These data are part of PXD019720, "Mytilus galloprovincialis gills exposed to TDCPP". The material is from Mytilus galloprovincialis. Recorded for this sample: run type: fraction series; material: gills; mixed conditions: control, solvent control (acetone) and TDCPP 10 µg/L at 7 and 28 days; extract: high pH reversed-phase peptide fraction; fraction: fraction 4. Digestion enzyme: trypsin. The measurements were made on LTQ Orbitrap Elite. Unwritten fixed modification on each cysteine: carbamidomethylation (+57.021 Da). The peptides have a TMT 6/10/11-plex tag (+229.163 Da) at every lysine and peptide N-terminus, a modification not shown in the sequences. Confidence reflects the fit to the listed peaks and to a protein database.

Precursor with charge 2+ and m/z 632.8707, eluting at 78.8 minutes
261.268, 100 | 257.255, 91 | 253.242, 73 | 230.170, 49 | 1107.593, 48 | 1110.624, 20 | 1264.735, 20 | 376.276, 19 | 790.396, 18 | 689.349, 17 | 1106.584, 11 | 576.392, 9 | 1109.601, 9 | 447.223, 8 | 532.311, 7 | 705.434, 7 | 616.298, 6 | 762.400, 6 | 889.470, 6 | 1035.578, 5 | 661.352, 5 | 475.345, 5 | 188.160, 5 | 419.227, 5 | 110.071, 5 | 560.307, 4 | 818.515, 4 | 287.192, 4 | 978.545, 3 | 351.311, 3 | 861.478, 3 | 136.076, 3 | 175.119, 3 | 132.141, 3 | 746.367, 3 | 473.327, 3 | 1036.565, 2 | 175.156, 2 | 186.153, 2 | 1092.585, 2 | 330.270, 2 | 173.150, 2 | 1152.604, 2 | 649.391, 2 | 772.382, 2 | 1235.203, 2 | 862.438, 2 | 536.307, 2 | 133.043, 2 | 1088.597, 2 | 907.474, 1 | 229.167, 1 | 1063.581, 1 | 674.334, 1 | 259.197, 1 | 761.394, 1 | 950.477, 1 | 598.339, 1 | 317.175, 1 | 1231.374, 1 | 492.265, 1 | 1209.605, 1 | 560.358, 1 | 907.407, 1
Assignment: GCLETVK (confident)
PTMs: only the fixed ones; Calculated mass: 1263.7263 Da; Mass error: +0.5 ppm; Intensity explained: 32%; Cleavages seen: 6 of 6; Precursor neutral mass: 1263.727 Da; Order not shown by the fragments: none
Marked peaks:
| m/z | ion |
|---|---|
| 133.04 | C(cam) immonium |
| 230.17 | intact tag |
| 259.20 | a1 |
| 287.19 | b1 |
| 376.28 | y1 |
| 419.23 | a2 |
| 447.22 | b2 |
| 475.35 | y2 |
| 532.31 | a3 |
| 560.31 | b3 |
| 576.39 | y3 |
| 661.35 | a4 |
| 689.35 | b4 |
| 705.43 | y4 |
| 762.40 | a5 |
| 772.38 | b5-H2O |
| 790.40 | b5 |
| 818.52 | y5 |
| 889.47 | b6 |
| 978.55 | y6 |
| 1264.74 | parent |